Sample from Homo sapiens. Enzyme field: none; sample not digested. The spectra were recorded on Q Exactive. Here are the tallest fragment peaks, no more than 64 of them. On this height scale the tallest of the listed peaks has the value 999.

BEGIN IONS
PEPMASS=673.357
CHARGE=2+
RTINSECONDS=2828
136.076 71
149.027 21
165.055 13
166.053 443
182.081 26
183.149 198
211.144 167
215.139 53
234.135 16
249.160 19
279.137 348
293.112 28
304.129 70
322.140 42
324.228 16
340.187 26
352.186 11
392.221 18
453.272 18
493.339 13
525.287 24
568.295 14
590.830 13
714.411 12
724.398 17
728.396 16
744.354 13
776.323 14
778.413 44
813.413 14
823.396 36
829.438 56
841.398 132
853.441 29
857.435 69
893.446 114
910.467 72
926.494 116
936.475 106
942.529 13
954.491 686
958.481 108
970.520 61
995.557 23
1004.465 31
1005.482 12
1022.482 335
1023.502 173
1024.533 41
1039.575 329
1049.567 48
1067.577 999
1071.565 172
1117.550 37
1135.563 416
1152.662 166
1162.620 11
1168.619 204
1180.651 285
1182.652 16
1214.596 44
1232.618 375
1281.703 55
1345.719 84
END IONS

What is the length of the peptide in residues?
Peptide length = 11 residues.

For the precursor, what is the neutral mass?
1344.699 Da, from (m/z − 1.00728) × 2.

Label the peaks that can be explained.
166.053 y1, 279.137 y2, 392.221 y3, 778.413 y6, 893.446 y7, 1022.482 y8, 1135.563 y9, 1232.618 y10, 211.144 b2, 324.228 b3, 453.272 b4, 568.295 b5, 724.398 b6, 853.441 b7, 954.491 b8, 1067.577 b9, 1180.651 b10, 590.830 b10^2, 215.139 y2-CH4SO, 714.411 y6-CH4SO, 829.438 y7-CH4SO, 958.481 y8-CH4SO, 1004.465 y8-H2O, 1071.565 y9-CH4SO, 1117.550 y9-H2O, 1168.619 y10-CH4SO, 936.475 b8-H2O, 1049.567 b9-H2O, 525.287 b9-H2O^2, 183.149 a2, 926.494 a8, 1039.575 a9, 1152.662 a10, 340.187 PIE internal

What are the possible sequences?
LPIEDRETIIM[+15.9949] 99%

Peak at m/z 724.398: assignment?
The ion b6 accounts for m/z 724.398: the first 6 residues (LPIEDR), charge 1+.

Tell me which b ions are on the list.
b2, b3, b4, b5, b6, b7, b8, b9 and b10.